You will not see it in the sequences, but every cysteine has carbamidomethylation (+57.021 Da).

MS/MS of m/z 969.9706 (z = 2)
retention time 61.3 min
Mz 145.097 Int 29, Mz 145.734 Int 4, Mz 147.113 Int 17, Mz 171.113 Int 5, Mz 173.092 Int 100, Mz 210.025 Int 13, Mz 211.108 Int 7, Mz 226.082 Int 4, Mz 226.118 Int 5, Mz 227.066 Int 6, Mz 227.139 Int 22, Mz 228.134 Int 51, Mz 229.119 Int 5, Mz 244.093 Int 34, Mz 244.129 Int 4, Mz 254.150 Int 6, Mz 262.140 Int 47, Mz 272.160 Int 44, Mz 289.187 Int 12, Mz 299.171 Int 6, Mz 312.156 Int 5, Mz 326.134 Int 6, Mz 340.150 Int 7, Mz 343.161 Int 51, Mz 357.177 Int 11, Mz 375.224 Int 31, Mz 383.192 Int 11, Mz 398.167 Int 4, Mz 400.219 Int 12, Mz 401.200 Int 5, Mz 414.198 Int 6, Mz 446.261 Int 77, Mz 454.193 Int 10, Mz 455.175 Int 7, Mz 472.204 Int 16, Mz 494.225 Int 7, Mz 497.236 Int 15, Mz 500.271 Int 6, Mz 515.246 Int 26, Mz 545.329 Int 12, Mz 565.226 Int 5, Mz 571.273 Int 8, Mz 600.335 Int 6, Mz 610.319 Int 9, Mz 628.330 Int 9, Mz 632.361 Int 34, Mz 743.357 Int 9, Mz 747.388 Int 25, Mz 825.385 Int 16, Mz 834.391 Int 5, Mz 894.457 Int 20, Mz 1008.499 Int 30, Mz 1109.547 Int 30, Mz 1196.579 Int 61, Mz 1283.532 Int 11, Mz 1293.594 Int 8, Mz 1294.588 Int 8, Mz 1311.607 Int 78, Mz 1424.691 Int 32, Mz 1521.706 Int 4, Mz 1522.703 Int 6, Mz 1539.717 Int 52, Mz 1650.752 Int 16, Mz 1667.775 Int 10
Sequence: TAVQDLDSTNFDSVALDK
Probability correct: 0.99
Modifications: none; Theoretical neutral mass: 1937.9218 Da; Precursor mass error: +2.5 ppm; Matched intensity: 88%; Source protein: protein disulfide-isomerase (PLOB_00040313, A0ABN8PCJ7); Species: Porites lobata; Measured neutral mass: 1937.927 Da
Fragment ions: 145.097 a2, 147.113 y1, 171.113 internal AV, 173.092 b2, 228.134 internal VQ, 229.119 internal DL, 244.093 internal QD, 244.129 y2-H2O, 254.150 b3-H2O, 262.140 y2, 272.160 b3, 299.171 internal AVQ, 343.161 internal VQD, 357.177 internal QDL, 375.224 y3, 383.192 b4-NH3, 400.219 b4, 414.198 internal AVQD, 446.261 y4, 472.204 internal QDLD, 497.236 b5-H2O, 515.246 b5, 545.329 y5, 600.335 a6, 610.319 b6-H2O, 628.330 b6, 632.361 y6, 743.357 b7, 747.388 y7, 825.385 y15-H2O 2+, 834.391 y15 2+, 894.457 y8, 1008.499 y9, 1109.547 y10, 1196.579 y11, 1293.594 y12-H2O, 1294.588 y12-NH3, 1311.607 y12, 1424.691 y13, 1521.706 y14-H2O, 1522.703 y14-NH3, 1539.717 y14, 1650.752 y15-NH3, 1667.775 y15

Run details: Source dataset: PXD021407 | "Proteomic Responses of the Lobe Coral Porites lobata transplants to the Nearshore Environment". Taxonomy: Porites lobata. Recorded for this sample: material: coral fragment; extract: host S9 post-mitochondrial protein fraction, tryptic digest. The digest was prepared with trypsin. Fragmentation was carried out by HCD, with Q Exactive as the instrument.